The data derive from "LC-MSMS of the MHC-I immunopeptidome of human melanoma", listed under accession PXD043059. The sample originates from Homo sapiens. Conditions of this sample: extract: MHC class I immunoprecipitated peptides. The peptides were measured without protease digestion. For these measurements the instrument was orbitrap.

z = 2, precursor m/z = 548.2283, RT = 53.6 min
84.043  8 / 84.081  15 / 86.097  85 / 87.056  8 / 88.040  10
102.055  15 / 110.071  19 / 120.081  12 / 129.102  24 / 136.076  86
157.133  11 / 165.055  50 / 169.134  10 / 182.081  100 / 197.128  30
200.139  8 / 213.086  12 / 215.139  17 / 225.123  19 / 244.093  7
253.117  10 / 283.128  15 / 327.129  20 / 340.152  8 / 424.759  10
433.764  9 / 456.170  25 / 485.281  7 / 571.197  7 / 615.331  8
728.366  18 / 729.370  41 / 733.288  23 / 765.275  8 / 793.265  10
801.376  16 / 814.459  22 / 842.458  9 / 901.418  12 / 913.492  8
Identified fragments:
182.081 → y(1) +Y
283.128 → y(2) +T
225.123 → b(2)-18
340.152 → b(3)-18
102.055 → a(1)
215.139 → a(2)
213.086 → int. DP
244.093 → int. NE
327.129 → int. PDN
456.170 → int. PDNE
84.043 → E-18 immonium
86.097 → L/I immonium
87.056 → N immonium
88.040 → D immonium
136.076 → Y immonium
Interpretation: ELDPDNETY (prob. 0.90)
Modifications: none
Share of listed intensity explained: 52%
Bond coverage: 2 of 8
Protein match: Small glutamine-rich tetratricopeptide repeat-containing protein alpha (SGTA, O43765)
Protein's organism: Homo sapiens
Residues whose order the peaks leave open: E1-E7